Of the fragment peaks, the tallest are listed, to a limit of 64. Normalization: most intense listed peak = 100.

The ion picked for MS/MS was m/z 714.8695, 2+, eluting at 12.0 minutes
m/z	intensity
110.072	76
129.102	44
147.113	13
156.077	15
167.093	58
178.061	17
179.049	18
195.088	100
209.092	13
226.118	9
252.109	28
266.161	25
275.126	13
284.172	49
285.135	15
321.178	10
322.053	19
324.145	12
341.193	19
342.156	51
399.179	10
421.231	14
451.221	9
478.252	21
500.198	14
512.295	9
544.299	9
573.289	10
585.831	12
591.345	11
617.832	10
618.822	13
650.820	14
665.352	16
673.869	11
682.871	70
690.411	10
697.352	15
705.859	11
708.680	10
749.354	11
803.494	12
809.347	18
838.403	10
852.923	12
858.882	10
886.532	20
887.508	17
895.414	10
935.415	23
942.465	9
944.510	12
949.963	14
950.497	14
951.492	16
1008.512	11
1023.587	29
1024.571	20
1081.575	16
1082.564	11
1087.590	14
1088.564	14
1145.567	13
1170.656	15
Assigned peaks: 110.07 is immonium H | 129.10 is y1-18 | 147.11 is y1 | 167.09 is a2 | 195.09 is b2 | 266.16 is y2-18 | 284.17 is y2 | 285.14 is int(HF) | 324.15 is b3-18 | 342.16 is b3 | 478.25 is y3 | 512.30 is y8-64(2+) | 544.30 is y8(2+) | 573.29 is b9(2+) | 585.83 is y9-64(2+) | 591.35 is y4 | 617.83 is y9(2+) | 682.87 is precursor-64(2+) | 690.41 is y5 | 705.86 is precursor-18(2+) | 803.49 is y6 | 838.40 is b7 | 886.53 is y7-64 | 951.49 is b8 | 1023.59 is y8-64 | 1081.58 is b9-64 | 1087.59 is y8 | 1145.57 is b9 | 1170.66 is y9-64
Sequences that fit:
1) GHFHM[+15.9949]IVIH[+57.0215]HK (0.70)

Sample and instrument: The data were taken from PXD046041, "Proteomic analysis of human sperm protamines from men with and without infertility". Species sampled: Homo sapiens. Digested with trypsin. The instrument was Orbitrap Fusion Lumos.